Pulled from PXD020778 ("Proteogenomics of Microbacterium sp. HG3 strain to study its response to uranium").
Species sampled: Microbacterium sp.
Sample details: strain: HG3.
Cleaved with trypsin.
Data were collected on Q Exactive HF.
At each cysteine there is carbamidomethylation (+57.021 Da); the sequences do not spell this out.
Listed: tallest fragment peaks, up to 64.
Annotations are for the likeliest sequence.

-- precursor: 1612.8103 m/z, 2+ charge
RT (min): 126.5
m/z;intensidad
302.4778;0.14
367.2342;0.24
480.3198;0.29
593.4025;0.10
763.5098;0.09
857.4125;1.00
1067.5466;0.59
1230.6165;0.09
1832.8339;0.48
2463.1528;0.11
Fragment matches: 857.4125 [y8] | 1067.5466 [y10] | 1230.6165 [y11] | 1832.8339 [y16] | 480.3198 [b5] | 593.4025 [b6] | 763.5098 [b8] | 367.2342 [internal GIPV]
Best hit: LGIPVIGILDTNADPDDFQYPIPGNDDAIR (60%); alternatively other (40%)